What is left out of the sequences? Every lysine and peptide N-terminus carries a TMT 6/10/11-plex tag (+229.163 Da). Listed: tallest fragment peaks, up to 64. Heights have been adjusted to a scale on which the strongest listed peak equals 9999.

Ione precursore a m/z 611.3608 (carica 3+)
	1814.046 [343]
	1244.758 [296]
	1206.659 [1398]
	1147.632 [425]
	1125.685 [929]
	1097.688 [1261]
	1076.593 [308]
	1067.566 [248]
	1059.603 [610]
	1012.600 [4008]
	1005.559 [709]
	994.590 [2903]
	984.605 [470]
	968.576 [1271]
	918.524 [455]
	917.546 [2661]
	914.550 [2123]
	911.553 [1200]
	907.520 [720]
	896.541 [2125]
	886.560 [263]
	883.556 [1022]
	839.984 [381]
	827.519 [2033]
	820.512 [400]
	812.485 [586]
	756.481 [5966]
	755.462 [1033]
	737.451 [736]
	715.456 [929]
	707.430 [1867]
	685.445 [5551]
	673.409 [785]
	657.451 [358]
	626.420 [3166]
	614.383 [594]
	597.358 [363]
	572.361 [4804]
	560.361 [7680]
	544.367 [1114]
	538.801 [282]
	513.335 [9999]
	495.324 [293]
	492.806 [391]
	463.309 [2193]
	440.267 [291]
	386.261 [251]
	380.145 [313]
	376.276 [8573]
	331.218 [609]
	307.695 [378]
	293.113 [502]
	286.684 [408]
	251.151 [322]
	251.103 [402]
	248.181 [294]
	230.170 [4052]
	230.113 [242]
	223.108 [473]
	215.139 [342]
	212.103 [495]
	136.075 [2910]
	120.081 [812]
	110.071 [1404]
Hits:
1. TQILAASYELHK, probability 99%
PTMs: only the fixed ones; Calculated mass: 1831.0609 Da; Explained intensity: 64%; Bonds covered: 10 of 11; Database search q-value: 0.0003; Stretches of unproven order: Q2-I3
Labelled peaks:
y1	376.276
y2	513.335
y3	626.420
y4	755.462
y5	918.524
y6	1005.559
y7	1076.593
y7^2+	538.801
y8	1147.632
b1	331.218
b3	572.361
b4	685.445
b5	756.481
b6	827.519
b7	914.550
b9	1206.659
y2-H2O	495.324
y4-H2O	737.451
b7-H2O	896.541
b8-H2O	1059.603
a3	544.367
a4	657.451
a7	886.560
int(AAS-H2O)	212.103
int(SY-CO)	223.108
int(AAS)	230.113
int(SY)	251.103
int(LH)	251.151
int(YE)	293.113
int(SYE)	380.145
imm H	110.071
imm Y	136.075
cleaved tag	230.170

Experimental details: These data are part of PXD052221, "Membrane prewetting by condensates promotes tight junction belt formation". Species: Canis lupus familiaris. Sample conditions: strain: MDCK-II. The digest was prepared with trypsin. The measurements were made on Orbitrap Fusion Lumos.